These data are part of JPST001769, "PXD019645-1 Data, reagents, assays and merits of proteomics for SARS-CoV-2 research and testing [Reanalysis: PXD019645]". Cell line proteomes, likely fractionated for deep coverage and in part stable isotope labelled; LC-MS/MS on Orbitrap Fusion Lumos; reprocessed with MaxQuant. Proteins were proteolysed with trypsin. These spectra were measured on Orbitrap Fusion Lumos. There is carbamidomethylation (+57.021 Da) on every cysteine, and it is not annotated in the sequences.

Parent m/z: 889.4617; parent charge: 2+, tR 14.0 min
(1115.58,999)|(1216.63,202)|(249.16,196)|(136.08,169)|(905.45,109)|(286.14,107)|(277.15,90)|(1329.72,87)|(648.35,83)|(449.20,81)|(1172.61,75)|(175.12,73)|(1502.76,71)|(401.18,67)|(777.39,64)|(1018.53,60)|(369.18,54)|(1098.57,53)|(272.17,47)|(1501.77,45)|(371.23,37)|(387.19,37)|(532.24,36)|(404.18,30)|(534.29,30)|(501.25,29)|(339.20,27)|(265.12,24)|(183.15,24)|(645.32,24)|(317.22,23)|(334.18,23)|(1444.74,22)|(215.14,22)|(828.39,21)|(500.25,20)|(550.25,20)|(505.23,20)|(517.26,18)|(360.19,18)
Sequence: YLGDLTPLQESCLIR, probability 99%
Precursor error: +0.5 ppm
Cleavages seen: 10 of 14
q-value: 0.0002
Precursor neutral mass: 1776.909 Da
Order taken from the database: Y1-L2, S11-I14
Fragment annotation:
(1115.58,999) <y_9>|(1216.63,202) <y_10>|(249.16,196) <a_2>|(136.08,169) <imm. Y>|(905.45,109) <y_7>|(286.14,107) <int LGD>|(277.15,90) <b_2>|(1329.72,87) <y_11>|(648.35,83) <y_5>|(449.20,81) <b_4>|(1172.61,75) <?>|(175.12,73) <y_1>|(1502.76,71) <?>|(401.18,67) <?>|(777.39,64) <y_6>|(1018.53,60) <y_8>|(369.18,54) <?>|(1098.57,53) <?>|(272.17,47) <?>|(1501.77,45) <y_13>|(371.23,37) <?>|(387.19,37) <int GDLT>|(532.24,36) <?>|(404.18,30) <?>|(534.29,30) <?>|(501.25,29) <y_8-NH3++>|(339.20,27) <int PLQ>|(265.12,24) <?>|(183.15,24) <?>|(645.32,24) <b_6-H2O>|(317.22,23) <?>|(334.18,23) <b_3>|(1444.74,22) <y_12>|(215.14,22) <int LT>|(828.39,21) <?>|(500.25,20) <?>|(550.25,20) <?>|(505.23,20) <?>|(517.26,18) <?>|(360.19,18) <?>